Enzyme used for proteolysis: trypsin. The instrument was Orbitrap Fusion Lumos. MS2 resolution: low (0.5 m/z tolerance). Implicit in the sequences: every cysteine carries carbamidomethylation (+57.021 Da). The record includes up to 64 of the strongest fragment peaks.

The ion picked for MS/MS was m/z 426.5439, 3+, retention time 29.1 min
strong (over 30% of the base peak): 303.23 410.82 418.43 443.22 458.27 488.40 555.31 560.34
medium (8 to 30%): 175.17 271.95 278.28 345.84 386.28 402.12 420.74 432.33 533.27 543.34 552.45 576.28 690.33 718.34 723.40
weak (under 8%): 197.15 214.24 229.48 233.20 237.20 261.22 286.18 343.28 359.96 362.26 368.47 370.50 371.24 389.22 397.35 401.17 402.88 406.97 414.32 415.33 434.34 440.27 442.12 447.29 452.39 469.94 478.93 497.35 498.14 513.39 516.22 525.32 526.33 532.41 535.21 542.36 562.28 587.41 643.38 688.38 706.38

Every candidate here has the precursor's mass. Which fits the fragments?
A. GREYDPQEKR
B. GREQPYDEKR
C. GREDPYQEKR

C, that is, GREDPYQEKR.

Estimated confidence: high
Annotated peaks: 458.27 = b4, 560.34 = y4, 410.82 = y6++, 555.31 = b5, 303.23 = y2, 488.40 = b8++, 543.34 = y4-NH3 or b9-H2O++, 723.40 = y5, 432.33 = y3, 718.34 = b6, 175.17 = y1, 278.28 = b5++, 420.74 = p-H2O+++, 552.45 = b9++, 542.36 = y4-H2O, 414.32 = y3-H2O, 343.28 = b3, 362.26 = y5++, 197.15 = b2-NH3, 286.18 = y2-NH3, 214.24 = b2